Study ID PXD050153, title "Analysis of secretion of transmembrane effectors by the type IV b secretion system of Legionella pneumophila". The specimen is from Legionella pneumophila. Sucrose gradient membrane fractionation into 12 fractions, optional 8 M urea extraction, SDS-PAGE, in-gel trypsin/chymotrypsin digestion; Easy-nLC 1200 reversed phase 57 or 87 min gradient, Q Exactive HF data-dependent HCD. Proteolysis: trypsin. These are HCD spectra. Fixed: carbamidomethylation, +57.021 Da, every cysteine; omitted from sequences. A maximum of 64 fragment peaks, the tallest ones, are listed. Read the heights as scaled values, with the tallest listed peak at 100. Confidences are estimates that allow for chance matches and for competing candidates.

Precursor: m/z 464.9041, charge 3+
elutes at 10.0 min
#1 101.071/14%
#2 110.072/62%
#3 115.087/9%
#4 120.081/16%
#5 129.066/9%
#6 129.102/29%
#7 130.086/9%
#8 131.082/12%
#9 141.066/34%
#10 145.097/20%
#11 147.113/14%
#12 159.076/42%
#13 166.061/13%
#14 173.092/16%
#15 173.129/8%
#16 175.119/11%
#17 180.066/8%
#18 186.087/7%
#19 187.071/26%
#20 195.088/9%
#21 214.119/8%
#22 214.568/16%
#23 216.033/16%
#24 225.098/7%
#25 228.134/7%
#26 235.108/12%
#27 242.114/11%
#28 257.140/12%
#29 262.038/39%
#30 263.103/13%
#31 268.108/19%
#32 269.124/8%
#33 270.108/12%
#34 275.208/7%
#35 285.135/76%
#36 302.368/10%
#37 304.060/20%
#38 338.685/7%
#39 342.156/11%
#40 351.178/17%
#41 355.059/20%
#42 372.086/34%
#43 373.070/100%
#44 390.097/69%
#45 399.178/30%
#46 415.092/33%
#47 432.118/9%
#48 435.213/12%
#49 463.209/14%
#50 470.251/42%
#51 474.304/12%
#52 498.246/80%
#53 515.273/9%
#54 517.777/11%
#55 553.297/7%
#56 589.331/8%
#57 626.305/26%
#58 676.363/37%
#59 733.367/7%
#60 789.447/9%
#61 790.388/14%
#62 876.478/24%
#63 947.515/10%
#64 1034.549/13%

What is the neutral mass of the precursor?
The m/z less the proton mass (1.00728), all multiplied by 3, is 1391.690 Da.

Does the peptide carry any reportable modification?
Nope.

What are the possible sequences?
ADTASASLSDAQKK
Certainty: near certain

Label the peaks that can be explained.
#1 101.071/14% [imm Q]
#2 110.072/62% [?]
#3 115.087/9% [?]
#4 120.081/16% [?]
#5 129.066/9% [?]
#6 129.102/29% [y1-H2O]
#7 130.086/9% [y1-NH3]
#8 131.082/12% [?]
#9 141.066/34% [?]
#10 145.097/20% [?]
#11 147.113/14% [y1]
#12 159.076/42% [a2]
#13 166.061/13% [?]
#14 173.092/16% [?]
#15 173.129/8% [?]
#16 175.119/11% [?]
#17 180.066/8% [?]
#18 186.087/7% [?]
#19 187.071/26% [b2]
#20 195.088/9% [?]
#21 214.119/8% [?]
#22 214.568/16% [?]
#23 216.033/16% [?]
#24 225.098/7% [?]
#25 228.134/7% [?]
#26 235.108/12% [?]
#27 242.114/11% [?]
#28 257.140/12% [?]
#29 262.038/39% [?]
#30 263.103/13% [?]
#31 268.108/19% [?]
#32 269.124/8% [?]
#33 270.108/12% [b3-H2O]
#34 275.208/7% [y2]
#35 285.135/76% [?]
#36 302.368/10% [?]
#37 304.060/20% [?]
#38 338.685/7% [y6(2+)]
#39 342.156/11% [?]
#40 351.178/17% [?]
#41 355.059/20% [?]
#42 372.086/34% [?]
#43 373.070/100% [?]
#44 390.097/69% [?]
#45 399.178/30% [?]
#46 415.092/33% [?]
#47 432.118/9% [?]
#48 435.213/12% [?]
#49 463.209/14% [?]
#50 470.251/42% [?]
#51 474.304/12% [y4]
#52 498.246/80% [?]
#53 515.273/9% [?]
#54 517.777/11% [y10(2+)]
#55 553.297/7% [y11(2+)]
#56 589.331/8% [y5]
#57 626.305/26% [?]
#58 676.363/37% [y6]
#59 733.367/7% [?]
#60 789.447/9% [y7]
#61 790.388/14% [?]
#62 876.478/24% [y8]
#63 947.515/10% [y9]
#64 1034.549/13% [y10]

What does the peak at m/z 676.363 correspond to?
The identity of the m/z 676.363 peak is y6: the last 6 residues (SDAQKK), charge 1+.

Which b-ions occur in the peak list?
b2.

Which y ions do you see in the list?
y1, y2, y4, y5, y6, y7, y8, y9, y10 and y11.

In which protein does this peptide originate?
27 kDa outer membrane protein (dsbA_2, A0A128ZWM7), residues 24 to 37 (other genes whose proteins hold it: 2).